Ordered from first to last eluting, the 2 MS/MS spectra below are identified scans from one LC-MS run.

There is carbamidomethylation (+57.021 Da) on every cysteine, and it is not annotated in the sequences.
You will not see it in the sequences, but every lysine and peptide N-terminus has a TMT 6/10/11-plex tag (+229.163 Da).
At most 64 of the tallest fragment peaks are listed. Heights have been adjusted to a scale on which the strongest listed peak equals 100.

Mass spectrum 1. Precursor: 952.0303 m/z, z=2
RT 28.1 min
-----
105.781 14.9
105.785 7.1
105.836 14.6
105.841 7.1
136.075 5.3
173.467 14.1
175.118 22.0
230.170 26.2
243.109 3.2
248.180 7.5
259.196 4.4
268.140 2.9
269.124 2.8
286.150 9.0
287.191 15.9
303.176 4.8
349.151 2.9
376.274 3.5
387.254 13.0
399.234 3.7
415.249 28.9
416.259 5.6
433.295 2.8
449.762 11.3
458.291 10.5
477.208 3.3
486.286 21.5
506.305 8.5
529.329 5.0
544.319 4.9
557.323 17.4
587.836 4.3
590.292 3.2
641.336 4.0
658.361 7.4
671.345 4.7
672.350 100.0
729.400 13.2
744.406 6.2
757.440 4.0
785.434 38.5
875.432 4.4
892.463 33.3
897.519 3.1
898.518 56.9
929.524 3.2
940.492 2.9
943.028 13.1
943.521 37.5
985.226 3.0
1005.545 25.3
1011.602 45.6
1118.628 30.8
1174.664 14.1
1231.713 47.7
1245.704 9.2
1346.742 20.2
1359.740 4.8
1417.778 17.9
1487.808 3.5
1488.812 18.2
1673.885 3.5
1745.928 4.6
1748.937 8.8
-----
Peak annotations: 136.075 (imm(Y)) | 175.118 (y1) | 230.170 (whole tag) | 243.109 (int(NQ)) | 259.196 (a1) | 286.150 (y2-NH3) | 287.191 (b1) | 303.176 (y2) | 349.151 (int(YAN)) | 387.254 (a2) | 399.234 (y3-NH3) | 415.249 (b2) | 416.259 (y3) | 458.291 (a3) | 477.208 (int(YANQ)) | 486.286 (b3) | 529.329 (a4) | 544.319 (y4) | 557.323 (b4) | 641.336 (y5-NH3) | 658.361 (y5) | 672.350 (b5) | 729.400 (y6) | 757.440 (a6) | 785.434 (b6) | 875.432 (y7-NH3) | 892.463 (y7) | 898.518 (b7) | 943.028 (precursor-H2O^2) | 943.521 (precursor-NH3^2) | 1005.545 (y8) | 1011.602 (b8) | 1118.628 (y9) | 1174.664 (b9) | 1231.713 (y10) | 1245.704 (b10) | 1346.742 (y11) | 1359.740 (b11) | 1417.778 (y12) | 1487.808 (b12) | 1488.812 (y13)
Peptide call: GQAADILIYANQIQR
Estimated probability: 99%
Close rivals: none
Chemical formula: C81[13C]4H140N23[15N]O25
Matched intensity: 84%
Protein match: ATP-dependent Clp protease proteolytic subunit (CTHT_0068390, G0SH21)
Residues: 70-84
Organism: Chaetomium thermophilum
Residues the ladder does not order: none

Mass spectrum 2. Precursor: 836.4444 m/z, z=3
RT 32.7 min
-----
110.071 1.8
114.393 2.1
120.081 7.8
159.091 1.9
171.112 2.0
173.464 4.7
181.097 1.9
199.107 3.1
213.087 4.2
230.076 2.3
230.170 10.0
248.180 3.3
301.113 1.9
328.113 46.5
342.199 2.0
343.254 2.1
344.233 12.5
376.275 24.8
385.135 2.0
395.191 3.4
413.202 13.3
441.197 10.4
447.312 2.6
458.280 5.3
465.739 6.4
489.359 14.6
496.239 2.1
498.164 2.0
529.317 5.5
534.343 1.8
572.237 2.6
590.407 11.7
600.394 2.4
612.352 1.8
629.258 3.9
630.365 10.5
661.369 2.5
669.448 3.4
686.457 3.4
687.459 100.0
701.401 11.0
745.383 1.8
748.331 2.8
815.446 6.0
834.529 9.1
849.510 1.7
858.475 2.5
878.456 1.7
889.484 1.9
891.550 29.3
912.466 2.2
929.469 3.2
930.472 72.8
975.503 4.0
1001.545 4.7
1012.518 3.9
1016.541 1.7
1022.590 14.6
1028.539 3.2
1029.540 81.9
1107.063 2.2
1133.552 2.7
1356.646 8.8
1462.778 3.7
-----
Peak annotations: 120.081 (imm(F)) | 171.112 (int(PT-CO)) | 181.097 (int(PT-H2O)) | 199.107 (int(PT)) | 213.087 (int(PD)) | 230.076 (int(ND)) | 230.170 (whole tag) | 301.113 (int(AND)) | 328.113 (int(PDD)) | 343.254 (b1) | 344.233 (y4^2) | 376.275 (y1) | 441.197 (int(PDDI)) | 458.280 (b2) | 489.359 (y2) | 529.317 (b3) | 590.407 (y3) | 612.352 (b4-H2O) | 630.365 (b4) | 669.448 (y4-H2O) | 687.459 (y4) | 701.401 (b5) | 815.446 (b6) | 834.529 (y5) | 891.550 (y6) | 912.466 (b7-H2O) | 930.472 (b7) | 1001.545 (a8) | 1012.518 (b8-NH3) | 1029.540 (b8) | 1356.646 (b11)
Peptide call: IDATANDVPDDIM[+15.9949]GFPTIK
Estimated probability: 90%
Close rivals: none
Chemical formula: C105[13C]8H181N23[15N]2O36S
Matched intensity: 82%
Protein match: Protein disulfide-isomerase (CTHT_0067360, G0SGS2)
Residues: 416-434
Organism: Chaetomium thermophilum
Residues the ladder does not order: P9-D11, I12-M13
Probably mixed in: QTTTLDEDPDSYKEFAAPFWEQLR/4 at m/z 837.17, with 661.369 (b4) | 878.456 (y6) | 889.484 (b6) | 975.503 (y7) | 1133.552 (b8)

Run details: Taxon: Thermochaetoides thermophila. Sample conditions: strain: CGMCC 3.17990; material: mycelium; medium: CCM medium; time: 3 days growth; temperature: 30, 50 and 55 °C mixed in one TMT set; fraction: 16. The digesting enzyme was trypsin. The instrument in this experiment was Q Exactive Plus; ions were fragmented by HCD.